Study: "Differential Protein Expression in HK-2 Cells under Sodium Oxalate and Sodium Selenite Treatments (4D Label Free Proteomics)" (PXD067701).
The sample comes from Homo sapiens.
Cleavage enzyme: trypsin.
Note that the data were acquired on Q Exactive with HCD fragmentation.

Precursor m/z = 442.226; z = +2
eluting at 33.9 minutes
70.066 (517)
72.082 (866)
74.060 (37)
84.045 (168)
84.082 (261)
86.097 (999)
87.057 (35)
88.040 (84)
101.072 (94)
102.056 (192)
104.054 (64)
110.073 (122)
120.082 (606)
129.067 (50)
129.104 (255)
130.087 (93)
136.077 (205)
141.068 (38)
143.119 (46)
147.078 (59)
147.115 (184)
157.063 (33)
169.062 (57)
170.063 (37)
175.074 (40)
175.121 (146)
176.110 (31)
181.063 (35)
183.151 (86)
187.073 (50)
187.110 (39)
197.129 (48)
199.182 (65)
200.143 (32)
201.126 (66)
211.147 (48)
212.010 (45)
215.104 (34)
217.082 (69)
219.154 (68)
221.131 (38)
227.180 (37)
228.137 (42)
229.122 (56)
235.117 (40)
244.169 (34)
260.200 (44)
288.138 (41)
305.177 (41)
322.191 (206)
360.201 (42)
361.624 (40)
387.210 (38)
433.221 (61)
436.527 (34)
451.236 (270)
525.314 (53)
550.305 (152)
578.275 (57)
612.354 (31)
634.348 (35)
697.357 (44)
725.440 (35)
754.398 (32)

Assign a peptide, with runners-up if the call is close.
EGFVEFR - 0.99

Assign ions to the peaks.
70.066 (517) unknown
72.082 (866) immonium V
74.060 (37) unknown
84.045 (168) immonium E-H2O
84.082 (261) unknown
86.097 (999) unknown
87.057 (35) unknown
88.040 (84) unknown
101.072 (94) unknown
102.056 (192) a1
104.054 (64) unknown
110.073 (122) unknown
120.082 (606) immonium F
129.067 (50) unknown
129.104 (255) unknown
130.087 (93) unknown
136.077 (205) unknown
141.068 (38) unknown
143.119 (46) unknown
147.078 (59) unknown
147.115 (184) unknown
157.063 (33) unknown
169.062 (57) b2-H2O
170.063 (37) unknown
175.074 (40) unknown
175.121 (146) y1
176.110 (31) unknown
181.063 (35) unknown
183.151 (86) unknown
187.073 (50) b2
187.110 (39) unknown
197.129 (48) unknown
199.182 (65) unknown
200.143 (32) unknown
201.126 (66) unknown
211.147 (48) unknown
212.010 (45) unknown
215.104 (34) unknown
217.082 (69) unknown
219.154 (68) unknown
221.131 (38) unknown
227.180 (37) unknown
228.137 (42) unknown
229.122 (56) unknown
235.117 (40) unknown
244.169 (34) unknown
260.200 (44) unknown
288.138 (41) unknown
305.177 (41) unknown
322.191 (206) y2
360.201 (42) unknown
361.624 (40) unknown
387.210 (38) unknown
433.221 (61) parent-H2O^2+
436.527 (34) unknown
451.236 (270) y3
525.314 (53) unknown
550.305 (152) y4
578.275 (57) unknown
612.354 (31) unknown
634.348 (35) unknown
697.357 (44) unknown
725.440 (35) unknown
754.398 (32) y6

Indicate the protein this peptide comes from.
RNA-binding protein 12 (RBM12, Q9NTZ6), residues 473 to 479.

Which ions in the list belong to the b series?
b2.